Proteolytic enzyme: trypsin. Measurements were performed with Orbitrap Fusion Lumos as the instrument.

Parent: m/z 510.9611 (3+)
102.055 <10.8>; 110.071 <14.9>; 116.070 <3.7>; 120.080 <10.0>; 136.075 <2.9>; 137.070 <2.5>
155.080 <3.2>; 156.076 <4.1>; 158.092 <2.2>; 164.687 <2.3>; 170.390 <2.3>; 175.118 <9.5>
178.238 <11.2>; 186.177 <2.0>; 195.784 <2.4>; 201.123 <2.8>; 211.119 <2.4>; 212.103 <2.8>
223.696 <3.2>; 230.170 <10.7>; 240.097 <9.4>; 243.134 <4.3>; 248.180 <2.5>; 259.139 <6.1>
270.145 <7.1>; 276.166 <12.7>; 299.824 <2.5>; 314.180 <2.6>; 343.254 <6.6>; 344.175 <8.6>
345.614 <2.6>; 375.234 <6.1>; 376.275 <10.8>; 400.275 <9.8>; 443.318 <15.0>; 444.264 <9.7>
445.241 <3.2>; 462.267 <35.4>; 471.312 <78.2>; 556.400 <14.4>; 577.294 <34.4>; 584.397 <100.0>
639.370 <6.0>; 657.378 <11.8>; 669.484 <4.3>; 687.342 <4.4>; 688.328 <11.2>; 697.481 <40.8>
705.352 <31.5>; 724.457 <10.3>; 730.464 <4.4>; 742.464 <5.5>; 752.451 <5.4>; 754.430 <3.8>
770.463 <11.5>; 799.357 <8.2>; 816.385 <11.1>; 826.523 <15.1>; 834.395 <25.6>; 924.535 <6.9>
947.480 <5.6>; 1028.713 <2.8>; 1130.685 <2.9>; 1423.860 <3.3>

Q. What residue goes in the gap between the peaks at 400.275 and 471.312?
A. The residue mass of alanine (A) is 71.037, which matches the gap of 71.037.

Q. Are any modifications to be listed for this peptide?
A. Yes. Mods: a TMT 6/10/11-plex tag on the N-terminus.

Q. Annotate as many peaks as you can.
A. E immonium = 102.055; y1-NH3 = 158.092; y1 = 175.118; internal VT = 201.123; tag ion = 230.170; internal LE = 243.134; y2-NH3 = 259.139; y2 = 276.166; b1 = 343.254; y6-H2O++ = 344.175; y3 = 375.234; b2 = 400.275; a3 = 443.318; y4-NH3 = 445.241; y4 = 462.267; b3 = 471.312; a4 = 556.400; y5 = 577.294; b4 = 584.397; a5 = 669.484; y6-H2O = 687.342; y6-NH3 = 688.328; b5 = 697.481; y6 = 705.352; y7-H2O = 816.385; b6 = 826.523; y7 = 834.395; y8 = 947.480

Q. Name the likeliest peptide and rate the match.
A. (tmt)-IGALLEQDSVTR
How sure: 99%